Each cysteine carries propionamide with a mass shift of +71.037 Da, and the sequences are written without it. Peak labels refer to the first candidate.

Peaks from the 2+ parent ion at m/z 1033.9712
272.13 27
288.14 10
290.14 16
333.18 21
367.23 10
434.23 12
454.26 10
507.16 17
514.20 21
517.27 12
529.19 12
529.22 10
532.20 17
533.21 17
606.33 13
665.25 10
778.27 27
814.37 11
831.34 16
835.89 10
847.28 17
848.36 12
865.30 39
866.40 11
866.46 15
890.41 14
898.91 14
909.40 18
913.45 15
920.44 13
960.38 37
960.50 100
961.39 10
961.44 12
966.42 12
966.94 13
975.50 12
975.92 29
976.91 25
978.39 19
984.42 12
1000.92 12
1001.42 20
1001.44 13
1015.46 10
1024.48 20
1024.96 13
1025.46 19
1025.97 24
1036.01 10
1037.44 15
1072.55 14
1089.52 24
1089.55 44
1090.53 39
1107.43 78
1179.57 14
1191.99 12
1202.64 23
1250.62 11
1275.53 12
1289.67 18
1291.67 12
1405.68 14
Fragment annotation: 272.13 is b3 | 333.18 is y3 | 434.23 is y4 | 514.20 is b5-18 | 517.27 is y5-18 | 532.20 is b5 | 778.27 is b7 | 847.28 is b8-18 | 865.30 is b8 | 909.40 is b17-18(2+) | 960.38 is b9-18 | 960.50 is y9 | 966.42 is b18-18(2+) | 966.94 is b18-17(2+) | 978.39 is b9 | 1024.96 is precursor-18(2+) | 1025.46 is precursor-17(2+) | 1089.55 is y10 | 1107.43 is b10 | 1202.64 is y11 | 1275.53 is b12 | 1289.67 is y12
Peptide matches:
- DGVMEMN[+0.9840]SIEPAKETTTNV 0.95
PTMs: deamidation on N7
Calculated monoisotopic mass: 2065.9184 Da
Explained intensity: 49%
Residues the ladder does not order: D1-V3, M4-E5, M6-N7, P11-A12, K13-T15, T17-V19

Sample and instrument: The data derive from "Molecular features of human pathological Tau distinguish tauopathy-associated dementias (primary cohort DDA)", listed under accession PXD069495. The material is from Homo sapiens. The sample: material: cerebral cortex; clinical group: chronic traumatic encephalopathy; extract: sarkosyl-insoluble fraction. The protease used was trypsin. Acquisition instrument: timsTOF Pro.